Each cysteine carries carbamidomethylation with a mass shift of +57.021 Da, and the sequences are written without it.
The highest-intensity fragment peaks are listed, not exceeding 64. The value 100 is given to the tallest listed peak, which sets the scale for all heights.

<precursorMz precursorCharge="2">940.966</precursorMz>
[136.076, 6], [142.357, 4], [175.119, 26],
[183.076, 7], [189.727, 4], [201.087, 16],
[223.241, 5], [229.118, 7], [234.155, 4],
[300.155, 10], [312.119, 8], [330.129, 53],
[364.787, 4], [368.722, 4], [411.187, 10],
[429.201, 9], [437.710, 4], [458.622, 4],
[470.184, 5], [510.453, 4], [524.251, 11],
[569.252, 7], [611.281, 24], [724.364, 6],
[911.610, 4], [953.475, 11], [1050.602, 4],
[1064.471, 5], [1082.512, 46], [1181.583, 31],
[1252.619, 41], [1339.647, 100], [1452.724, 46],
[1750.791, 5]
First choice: EAEVLSAVEQTISSFDR
Probability correct: 99%
Calculated mass: 1879.9163 Da | Share of listed intensity explained: 87% | Bonds covered: 12 of 16 | Protein: 3-oxoacyl-(Acyl-carrier-protein) reductase (fabG, A0A060HK75) | Position in protein: 66-82 | Precursor neutral mass: 1879.917 Da
Annotation:
y1 +R: 175.12
y4 +SFD: 524.25
y5 +S: 611.28
y6 +I: 724.36
y8 +QT: 953.48
y9 +E: 1082.51
y10 +V: 1181.58
y11 +A: 1252.62
y12 +S: 1339.65
y13 +L: 1452.72
b2 +EA: 201.09
b3 +E: 330.13
b4 +V: 429.20
b2-H2O: 183.08
b3-H2O: 312.12
b4-H2O: 411.19
int EV: 229.12
int AEV: 300.16

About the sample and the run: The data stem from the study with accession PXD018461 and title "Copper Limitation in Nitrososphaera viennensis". Biological source: Nitrososphaera viennensis EN76. Sample details: strain: EN76; material: cells; treatment: copper limitation (TETA chelator); time: 13 days; extract: TRIzol protein extract. The proteins had been digested by trypsin. The mass spectrometer used for acquisition was Q Exactive Plus. Peaks come from MaxQuant's processed lists, in which most multiply charged fragments are given as 1+.